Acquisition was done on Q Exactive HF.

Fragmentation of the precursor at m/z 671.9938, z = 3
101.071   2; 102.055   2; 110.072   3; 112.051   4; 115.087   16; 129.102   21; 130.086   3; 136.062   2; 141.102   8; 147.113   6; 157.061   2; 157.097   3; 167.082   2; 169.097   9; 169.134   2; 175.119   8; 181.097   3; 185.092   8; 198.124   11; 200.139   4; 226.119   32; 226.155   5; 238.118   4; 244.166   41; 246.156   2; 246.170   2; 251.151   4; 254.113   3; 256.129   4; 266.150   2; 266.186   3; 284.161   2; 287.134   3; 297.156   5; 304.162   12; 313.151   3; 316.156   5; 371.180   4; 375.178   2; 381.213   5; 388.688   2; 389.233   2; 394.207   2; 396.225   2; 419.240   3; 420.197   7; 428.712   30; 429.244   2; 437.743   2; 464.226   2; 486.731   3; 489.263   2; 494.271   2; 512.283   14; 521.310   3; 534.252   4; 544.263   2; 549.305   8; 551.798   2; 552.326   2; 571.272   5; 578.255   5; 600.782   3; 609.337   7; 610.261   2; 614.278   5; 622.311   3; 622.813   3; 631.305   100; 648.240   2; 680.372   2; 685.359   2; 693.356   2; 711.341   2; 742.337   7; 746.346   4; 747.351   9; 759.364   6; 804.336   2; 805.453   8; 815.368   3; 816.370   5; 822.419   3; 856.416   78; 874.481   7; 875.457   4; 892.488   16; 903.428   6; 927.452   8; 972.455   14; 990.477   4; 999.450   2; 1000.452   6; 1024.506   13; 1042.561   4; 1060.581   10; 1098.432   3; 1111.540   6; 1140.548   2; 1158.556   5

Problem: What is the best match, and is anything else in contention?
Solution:
#1 AKTQT[Phospho]PPVSPAPQPTEER (very high, 98%)

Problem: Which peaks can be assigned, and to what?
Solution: immonium Q at 101.071, immonium E at 102.055, internal-PA-CO at 141.102, internal-SP-CO at 157.097, internal-SP-H2O at 167.082, internal-PA at 169.097, y1 at 175.119, internal-SP at 185.092, internal-PQ-CO at 198.124, b2 at 200.139, internal-PQ at 226.119, internal-SPA-H2O at 238.118, internal-SPA at 256.129, internal-PAP at 266.150, b3-NH3 at 284.161, y2-NH3 at 287.134, internal-APQ at 297.156, y2 at 304.162, y5^2 at 316.156, y6-H2O^2 at 371.180, internal-PPVS at 381.213, internal-PAPQ at 394.207, y7-NH3^2 at 420.197, y7^2 at 428.712, b4 at 429.244, y8^2 at 464.226, b9-H2O^2 at 486.731, b5-H3PO4 at 512.283, y4 at 534.252, b10^2 at 544.263, internal-PPVSPA at 549.305, b11-NH3^2 at 571.272, b6-H3PO4 at 609.337, b5 at 610.261, y5-NH3 at 614.278, y5 at 631.305, y6-NH3 at 742.337, y6 at 759.364, b8-H3PO4 at 805.453, y7 at 856.416, b9-H3PO4 at 892.488, b8 at 903.428, y8 at 927.452, b9-H2O at 972.455, y9 at 1024.506, b11-H3PO4 at 1060.581, y10 at 1111.540, b11-H2O at 1140.548, b11 at 1158.556